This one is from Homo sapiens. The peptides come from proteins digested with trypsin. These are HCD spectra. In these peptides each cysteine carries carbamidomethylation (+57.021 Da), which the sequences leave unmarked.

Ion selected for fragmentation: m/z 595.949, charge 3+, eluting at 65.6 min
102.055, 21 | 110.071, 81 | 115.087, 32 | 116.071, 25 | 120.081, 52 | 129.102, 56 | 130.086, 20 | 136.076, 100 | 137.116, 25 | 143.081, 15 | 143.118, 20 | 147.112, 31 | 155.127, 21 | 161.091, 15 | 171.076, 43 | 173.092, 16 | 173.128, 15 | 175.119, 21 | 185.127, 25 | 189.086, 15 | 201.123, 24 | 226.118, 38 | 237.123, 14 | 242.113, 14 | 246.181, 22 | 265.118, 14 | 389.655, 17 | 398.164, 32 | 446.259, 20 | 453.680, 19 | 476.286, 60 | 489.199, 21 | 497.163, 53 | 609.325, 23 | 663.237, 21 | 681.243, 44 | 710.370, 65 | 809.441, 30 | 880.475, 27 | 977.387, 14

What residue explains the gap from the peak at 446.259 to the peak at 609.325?
The residue matching the gap of 163.066 is tyrosine (Y), residue mass 163.063.

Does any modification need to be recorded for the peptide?
No, none to report.

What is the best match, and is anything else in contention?
SPHDEDPQAVTYAEVK
How sure: 0.99

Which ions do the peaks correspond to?
y1+ (147.112); y2+ (246.181); y4+ (446.259); y5+ (609.325); y6+ (710.370); y7+ (809.441); y8+ (880.475); b6+ (681.243); b7++ (389.655); b8++ (453.680); b9+ (977.387); b9++ (489.199); y1-H2O+ (129.102); y1-NH3+ (130.086); b6-H2O+ (663.237); VT-CO internal (173.128); VT internal (201.123); PQ internal (226.118); TY-CO internal (237.123); TY internal (265.118); HDED internal (497.163); E immonium (102.055); H immonium (110.071); Y immonium (136.076)

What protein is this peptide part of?
Leukocyte immunoglobulin-like receptor subfamily B member 1 (LILRB1, Q8NHL6), residues 551 to 566.

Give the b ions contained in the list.
b6, b7, b8 and b9.

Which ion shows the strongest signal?
At m/z 136.076 the ion is Y immonium, which denotes the immonium ion of tyrosine.